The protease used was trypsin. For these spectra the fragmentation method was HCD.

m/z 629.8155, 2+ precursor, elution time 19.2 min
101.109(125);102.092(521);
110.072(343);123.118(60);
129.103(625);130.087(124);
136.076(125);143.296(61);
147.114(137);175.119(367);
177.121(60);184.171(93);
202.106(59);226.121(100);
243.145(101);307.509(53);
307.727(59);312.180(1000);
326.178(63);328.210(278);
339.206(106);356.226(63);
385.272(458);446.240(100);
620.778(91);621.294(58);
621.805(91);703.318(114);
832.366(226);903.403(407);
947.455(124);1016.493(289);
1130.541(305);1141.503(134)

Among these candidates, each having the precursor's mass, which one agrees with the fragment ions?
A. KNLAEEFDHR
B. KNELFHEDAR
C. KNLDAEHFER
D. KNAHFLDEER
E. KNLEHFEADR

Answer A: KNLAEEFDHR.

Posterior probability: 0.99
Explained peaks: 101.109 (a1) | 110.072 (immonium H) | 175.119 (y1) | 226.121 (b2-NH3) | 243.145 (b2) | 312.180 (y2) | 339.206 (b3-NH3) | 356.226 (b3) | 621.294 (p-NH3++) | 703.318 (y5) | 832.366 (y6) | 903.403 (y7) | 947.455 (b8) | 1016.493 (y8) | 1130.541 (y9)